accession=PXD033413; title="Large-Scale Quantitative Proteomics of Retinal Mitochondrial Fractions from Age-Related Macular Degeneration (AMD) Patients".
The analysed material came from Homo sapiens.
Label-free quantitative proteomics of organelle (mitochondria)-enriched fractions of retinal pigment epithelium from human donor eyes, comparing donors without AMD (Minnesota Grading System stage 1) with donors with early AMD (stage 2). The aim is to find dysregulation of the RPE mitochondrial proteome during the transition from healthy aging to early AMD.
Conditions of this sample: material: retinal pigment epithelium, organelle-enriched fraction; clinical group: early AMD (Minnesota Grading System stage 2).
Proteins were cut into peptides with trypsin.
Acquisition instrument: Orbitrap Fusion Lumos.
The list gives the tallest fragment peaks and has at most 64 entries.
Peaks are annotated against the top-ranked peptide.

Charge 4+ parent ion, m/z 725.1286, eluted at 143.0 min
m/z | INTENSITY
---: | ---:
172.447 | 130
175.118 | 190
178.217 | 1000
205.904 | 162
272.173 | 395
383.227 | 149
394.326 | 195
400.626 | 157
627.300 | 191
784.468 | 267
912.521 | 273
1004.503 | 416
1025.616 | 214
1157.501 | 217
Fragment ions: 175.118 -> y1, 272.173 -> y2, 784.468 -> y7, 912.521 -> y8, 1025.616 -> y9, 627.300 -> b6-NH3
Ranked matches:
1. IEVSQSHPAMTAFC(cam)SLLLQAQSLLPR [possible]